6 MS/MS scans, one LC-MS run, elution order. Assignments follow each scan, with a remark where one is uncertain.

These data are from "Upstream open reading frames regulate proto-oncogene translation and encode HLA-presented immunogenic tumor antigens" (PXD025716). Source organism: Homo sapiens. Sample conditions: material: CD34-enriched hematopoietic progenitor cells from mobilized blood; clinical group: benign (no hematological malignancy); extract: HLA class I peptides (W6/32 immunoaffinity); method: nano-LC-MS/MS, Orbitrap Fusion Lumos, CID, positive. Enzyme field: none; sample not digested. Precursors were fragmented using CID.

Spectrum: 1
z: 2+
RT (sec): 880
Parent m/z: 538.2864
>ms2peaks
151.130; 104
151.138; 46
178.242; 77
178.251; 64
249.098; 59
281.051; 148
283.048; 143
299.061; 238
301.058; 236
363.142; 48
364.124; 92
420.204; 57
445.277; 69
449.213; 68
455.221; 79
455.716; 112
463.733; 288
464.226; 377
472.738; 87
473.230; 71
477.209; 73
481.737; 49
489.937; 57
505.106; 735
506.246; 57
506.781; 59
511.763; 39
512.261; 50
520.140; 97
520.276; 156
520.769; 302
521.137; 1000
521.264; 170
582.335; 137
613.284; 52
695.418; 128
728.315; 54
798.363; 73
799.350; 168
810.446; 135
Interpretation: QHDIHNAKL
Confidence: very high
Marked peaks: 249.098 b2-NH3+, 363.142 b3-H2O+, 364.124 b3-NH3+, 445.277 y4+, 463.733 b8-H2O++, 464.226 b8-NH3++, 472.738 b8++, 477.209 b4-NH3+, 582.335 y5+, 613.284 b5-H2O+, 695.418 y6+, 728.315 b6-NH3+, 798.363 b7-H2O+, 799.350 b7-NH3+, 810.446 y7+

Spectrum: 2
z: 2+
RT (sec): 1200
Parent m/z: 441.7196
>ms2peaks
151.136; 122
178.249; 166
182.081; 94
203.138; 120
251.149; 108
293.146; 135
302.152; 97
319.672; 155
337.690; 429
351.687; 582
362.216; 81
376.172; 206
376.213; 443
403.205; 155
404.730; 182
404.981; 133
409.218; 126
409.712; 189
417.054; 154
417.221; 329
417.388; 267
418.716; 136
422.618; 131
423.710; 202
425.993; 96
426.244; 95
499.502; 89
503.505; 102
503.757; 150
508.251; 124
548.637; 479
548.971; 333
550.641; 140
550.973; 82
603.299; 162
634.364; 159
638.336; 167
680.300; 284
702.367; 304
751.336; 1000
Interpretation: IHQEGDAL
Confidence: very high
Marked peaks: 203.138 y2+, 251.149 b2+, 376.172 b7++, 508.251 b4+, 680.300 b6+, 751.336 b7+

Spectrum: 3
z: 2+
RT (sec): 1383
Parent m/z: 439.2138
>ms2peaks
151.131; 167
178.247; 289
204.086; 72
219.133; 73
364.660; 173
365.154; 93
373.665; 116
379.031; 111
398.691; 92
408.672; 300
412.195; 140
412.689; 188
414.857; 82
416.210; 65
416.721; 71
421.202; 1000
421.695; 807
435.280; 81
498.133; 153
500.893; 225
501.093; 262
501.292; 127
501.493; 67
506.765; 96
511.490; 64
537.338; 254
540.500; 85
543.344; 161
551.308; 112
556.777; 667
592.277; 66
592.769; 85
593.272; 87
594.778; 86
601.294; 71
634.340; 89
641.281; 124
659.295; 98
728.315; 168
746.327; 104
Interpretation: ERMGANSL
Confidence: high
Marked peaks: 219.133 y2+, 364.660 b7-H2O++, 365.154 b7-NH3++, 373.665 b7++, 592.277 y6+, 641.281 b6-H2O+, 659.295 b6+, 728.315 b7-H2O+, 746.327 b7+

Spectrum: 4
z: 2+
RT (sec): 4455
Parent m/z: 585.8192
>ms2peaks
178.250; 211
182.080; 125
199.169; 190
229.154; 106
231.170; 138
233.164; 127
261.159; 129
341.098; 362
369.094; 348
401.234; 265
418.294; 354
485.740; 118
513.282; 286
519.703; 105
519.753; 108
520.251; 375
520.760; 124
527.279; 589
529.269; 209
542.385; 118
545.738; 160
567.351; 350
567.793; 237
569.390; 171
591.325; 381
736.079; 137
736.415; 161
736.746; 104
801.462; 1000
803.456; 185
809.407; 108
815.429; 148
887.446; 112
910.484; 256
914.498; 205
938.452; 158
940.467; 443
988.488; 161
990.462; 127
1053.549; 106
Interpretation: FLWQHVELV
Confidence: moderate
Alternative assignments: FIWSRYSLV (very low)
More than one sequence is compatible with the scan.
Marked peaks, taking the likeliest candidate: 231.170 y2+, 233.164 a2+, 261.159 b2+, 527.279 b8++, 910.484 y7+, 940.467 b7+, 1053.549 b8+

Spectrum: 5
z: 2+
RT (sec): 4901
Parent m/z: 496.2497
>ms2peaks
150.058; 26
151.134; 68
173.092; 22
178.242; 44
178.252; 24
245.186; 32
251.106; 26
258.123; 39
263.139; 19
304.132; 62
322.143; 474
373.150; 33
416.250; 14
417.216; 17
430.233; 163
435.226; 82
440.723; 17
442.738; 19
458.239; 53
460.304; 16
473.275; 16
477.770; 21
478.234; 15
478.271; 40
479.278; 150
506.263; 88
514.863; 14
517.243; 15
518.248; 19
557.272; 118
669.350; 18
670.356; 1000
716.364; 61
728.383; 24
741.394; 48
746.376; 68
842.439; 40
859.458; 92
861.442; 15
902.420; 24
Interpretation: AWDIAIATM
Confidence: very high
Marked peaks: 150.058 y1+, 173.092 AT internal, 251.106 y2+, 258.123 b2+, 304.132 y3-H2O+, 322.143 y3+, 373.150 b3+, 417.216 y4-H2O+, 435.226 y4+, 506.263 y5+, 557.272 b5+, 670.356 b6+, 716.364 y7-H2O+, 741.394 b7+, 842.439 b8+

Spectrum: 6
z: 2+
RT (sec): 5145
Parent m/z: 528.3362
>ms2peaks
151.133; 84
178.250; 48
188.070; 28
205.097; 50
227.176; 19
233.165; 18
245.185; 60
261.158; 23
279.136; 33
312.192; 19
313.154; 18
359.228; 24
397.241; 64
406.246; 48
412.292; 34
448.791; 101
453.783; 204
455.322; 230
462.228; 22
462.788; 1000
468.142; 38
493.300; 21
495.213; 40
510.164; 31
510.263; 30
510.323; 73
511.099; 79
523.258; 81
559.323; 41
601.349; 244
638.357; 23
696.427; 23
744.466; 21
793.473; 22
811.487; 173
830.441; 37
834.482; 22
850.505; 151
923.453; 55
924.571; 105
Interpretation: MRLSLPLLL
Confidence: high
Marked peaks: 227.176 y2-H2O+, 245.185 y2+, 397.241 b7-H2O++, 406.246 b7++, 453.783 b8-H2O++, 455.322 y4+, 462.788 b8++, 601.349 b5+, 793.473 b7-H2O+, 811.487 b7+, 924.571 b8+